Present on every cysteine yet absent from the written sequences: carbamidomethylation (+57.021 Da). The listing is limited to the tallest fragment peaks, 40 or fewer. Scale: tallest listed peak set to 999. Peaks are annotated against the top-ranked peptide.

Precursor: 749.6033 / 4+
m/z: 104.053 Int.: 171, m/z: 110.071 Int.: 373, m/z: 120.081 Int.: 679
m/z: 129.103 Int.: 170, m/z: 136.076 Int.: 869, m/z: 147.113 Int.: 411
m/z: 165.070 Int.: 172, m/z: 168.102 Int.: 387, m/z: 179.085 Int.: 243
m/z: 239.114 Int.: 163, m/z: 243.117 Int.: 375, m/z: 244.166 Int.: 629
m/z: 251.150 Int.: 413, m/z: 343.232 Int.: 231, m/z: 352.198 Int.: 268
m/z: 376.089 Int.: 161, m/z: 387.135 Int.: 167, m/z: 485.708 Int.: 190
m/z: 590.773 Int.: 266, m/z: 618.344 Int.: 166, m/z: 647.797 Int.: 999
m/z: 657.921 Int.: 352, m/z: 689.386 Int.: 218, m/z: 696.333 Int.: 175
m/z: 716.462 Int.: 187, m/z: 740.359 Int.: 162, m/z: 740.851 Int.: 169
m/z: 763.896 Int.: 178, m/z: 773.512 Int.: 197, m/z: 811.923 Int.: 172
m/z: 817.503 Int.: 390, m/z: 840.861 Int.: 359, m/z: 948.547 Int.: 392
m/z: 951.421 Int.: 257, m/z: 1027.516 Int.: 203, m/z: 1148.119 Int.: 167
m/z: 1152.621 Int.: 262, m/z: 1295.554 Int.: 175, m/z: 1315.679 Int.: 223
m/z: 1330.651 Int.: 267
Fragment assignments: 647.797 = b11 2+, 136.076 = imm(Y), 120.081 = imm(F), 147.113 = y1, 948.547 = y8, 817.503 = y7, 110.071 = imm(H), 840.861 = b14 2+, 590.773 = b10 2+, 1152.621 = y10, 1315.679 = y11, 485.708 = b8 2+, 716.462 = y6, 696.333 = b12 2+, 104.053 = imm(M), 129.103 = y1-H2O, 387.135 = internal PCE, 239.114 = internal TH
Proposed sequence: HYESTHNTPLNPCEYGFMTLTELLK
ID confidence: 0.90
Chemical formula: C133H199N33O42S2 | Calculated mass: 2994.3892 Da | Precursor mass error: -1.7 ppm | Share of listed intensity explained: 54% | Cleavages seen: 10 of 24

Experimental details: Experimental condition: run type: standard. Peptide fragmentation: HCD. Sample: chemically synthesised peptides.